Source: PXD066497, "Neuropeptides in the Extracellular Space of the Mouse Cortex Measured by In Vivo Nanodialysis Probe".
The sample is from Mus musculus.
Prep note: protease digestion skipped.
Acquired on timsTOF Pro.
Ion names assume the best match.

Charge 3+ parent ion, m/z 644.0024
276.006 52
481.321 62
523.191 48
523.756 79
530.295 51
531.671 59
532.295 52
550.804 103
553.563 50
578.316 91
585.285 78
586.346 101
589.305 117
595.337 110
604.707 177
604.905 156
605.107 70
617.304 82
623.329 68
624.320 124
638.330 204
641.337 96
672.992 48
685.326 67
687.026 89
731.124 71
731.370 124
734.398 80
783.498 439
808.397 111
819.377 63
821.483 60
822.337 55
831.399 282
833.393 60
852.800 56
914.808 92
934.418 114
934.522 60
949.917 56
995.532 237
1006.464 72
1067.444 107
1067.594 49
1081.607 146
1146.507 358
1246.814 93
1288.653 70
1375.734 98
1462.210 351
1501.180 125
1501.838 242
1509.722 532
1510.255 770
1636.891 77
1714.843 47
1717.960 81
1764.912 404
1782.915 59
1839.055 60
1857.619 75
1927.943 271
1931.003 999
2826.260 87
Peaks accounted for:
b5+: 617.30
y5+: 623.33
precursor-NH3+++: 638.33
y6-NH3+: 734.40
b7+: 831.40
y9-H2O+: 1081.61
b15+: 1764.91
Leading candidate: MERLSVDYGKKSKLEF
Estimated confidence: 0.90
Could also be: nothing close
Mods: none; Error: -9.1 ppm; Backbone bonds with an ion: 4 of 15; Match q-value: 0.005; Residues the ladder does not order: M1-S5, V6-D7, Y8-K11, S12-E15